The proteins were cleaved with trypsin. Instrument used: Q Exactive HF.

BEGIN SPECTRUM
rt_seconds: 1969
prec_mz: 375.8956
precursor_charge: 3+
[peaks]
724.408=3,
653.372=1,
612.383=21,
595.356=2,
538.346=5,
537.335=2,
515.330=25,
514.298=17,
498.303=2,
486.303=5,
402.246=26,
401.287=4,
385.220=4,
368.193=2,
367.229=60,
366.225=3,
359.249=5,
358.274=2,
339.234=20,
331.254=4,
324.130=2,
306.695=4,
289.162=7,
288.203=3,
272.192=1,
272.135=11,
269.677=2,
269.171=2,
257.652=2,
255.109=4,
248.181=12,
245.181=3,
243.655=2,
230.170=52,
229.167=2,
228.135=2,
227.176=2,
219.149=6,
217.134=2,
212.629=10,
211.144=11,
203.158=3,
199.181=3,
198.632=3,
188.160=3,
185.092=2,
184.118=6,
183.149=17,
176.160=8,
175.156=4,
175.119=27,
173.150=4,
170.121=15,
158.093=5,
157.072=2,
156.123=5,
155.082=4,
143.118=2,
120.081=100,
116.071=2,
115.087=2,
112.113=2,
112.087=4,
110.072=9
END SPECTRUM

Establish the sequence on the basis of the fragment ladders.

Converting the precursor at m/z 375.8956 (3+) to neutral mass gives 1124.665 Da.

Take water plus a proton (19.018) as the start and read the y series from the C-terminus:
y1 175.119: +156.101 = R
y2 289.162: +114.043 = N
y3 402.246: +113.084 = L/I
y4 515.330: +113.084 = L/I
y5 612.383: +97.053 = P
From the last y ion to the whole peptide (MH+): 513.29 = a gap (could be F + H, after taking off the terminal +229.16, in either order)

b ladder from the N-terminus, baseline proton = 1.007:
b1 367.229: +366.222 = H with the terminal +229.16
b2 514.298: +147.069 = F

[+229.1629]-HFPLINR is the matched peptide, and its calculated mass is 1124.666 Da. The masses do not tell L from I, so that choice is not read from the ladders.

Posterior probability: 99%
Peak labels: 175.119 is y1; 289.162 is y2; 402.246 is y3; 515.330 is y4; 612.383 is y5; 306.695 is y5(2+); 367.229 is b1; 184.118 is b1(2+); 514.298 is b2; 257.652 is b2(2+); 158.093 is y1-17; 272.135 is y2-17; 385.220 is y3-17; 498.303 is y4-17; 595.356 is y5-17; 339.234 is a1; 486.303 is a2; 183.149 is int(PL-28); 199.181 is int(LI-28); 211.144 is int(PL); 227.176 is int(LI); 228.135 is int(IN); 110.072 is imm(H); 112.087 is imm(R-17); 120.081 is imm(F); 230.170 is intact tag